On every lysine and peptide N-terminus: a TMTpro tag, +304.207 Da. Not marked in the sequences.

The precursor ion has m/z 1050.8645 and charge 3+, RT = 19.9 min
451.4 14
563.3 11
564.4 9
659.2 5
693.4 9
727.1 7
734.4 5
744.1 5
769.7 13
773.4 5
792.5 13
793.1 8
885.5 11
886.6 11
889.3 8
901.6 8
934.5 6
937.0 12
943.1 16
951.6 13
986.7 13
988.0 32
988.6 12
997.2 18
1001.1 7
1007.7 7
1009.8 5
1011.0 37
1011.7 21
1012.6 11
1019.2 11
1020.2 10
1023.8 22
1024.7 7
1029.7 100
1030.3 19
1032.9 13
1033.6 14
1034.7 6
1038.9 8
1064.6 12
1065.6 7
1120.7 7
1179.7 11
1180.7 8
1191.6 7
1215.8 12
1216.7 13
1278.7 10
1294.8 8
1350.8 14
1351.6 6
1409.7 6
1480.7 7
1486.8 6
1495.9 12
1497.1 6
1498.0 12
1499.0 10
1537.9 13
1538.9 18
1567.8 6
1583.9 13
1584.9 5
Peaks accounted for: [(451.4, "y(1) +K"), (693.4, "y(3) +EL"), (1007.7, "y(6) +NTV"), (1064.6, "y(7) +G"), (1179.7, "y(8) +D"), (1278.7, "y(9) +V"), (1486.8, "y(11) +HA"), (744.1, "y(11)(2+)"), (1583.9, "y(12) +P"), (734.4, "b(4)"), (934.5, "b(6) +EA"), (1191.6, "b(9) +DAA"), (1409.7, "b(11) +M(ox)A"), (1480.7, "b(12) +A"), (1567.8, "b(13) +S"), (901.6, "b(15)(2+) +PH"), (937.0, "b(16)(2+) +A"), (986.7, "b(17)(2+) +V"), (1350.8, "b(24)(2+)"), (792.5, "y(4) or y(12)(2+)"), (1065.6, "y(7)+i"), (1180.7, "y(8)+i"), (1584.9, "y(12)+i")]
Call: SNVEEADAAM(ox)AASPHAVDGNTVELK
Match confidence: 99%
Close rivals: none found
Modified residues: oxidation on M10 | Intensity explained: 26% | Bonds covered: 14 of 24 | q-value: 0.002 | Source protein: Heterogeneous nuclear ribonucleoprotein A0 (HNRNPA0, Q13151) | Taxon: Homo sapiens | Observed mass: 3149.572 Da | Order not fixed by the main ion series: S1-E4, E5-A6, D7-A9, M10-A11, N20-V22, E23-L24

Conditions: Taxonomy: Homo sapiens. Sample details: strain: HEK293T; material: cultured cells; extract: AHA-labelled newly synthesized proteins, streptavidin enrichment. The digesting enzyme was trypsin. Recorded with CID fragmentation (instrument: Orbitrap Fusion Lumos). Fragment tolerance: 0.5 m/z.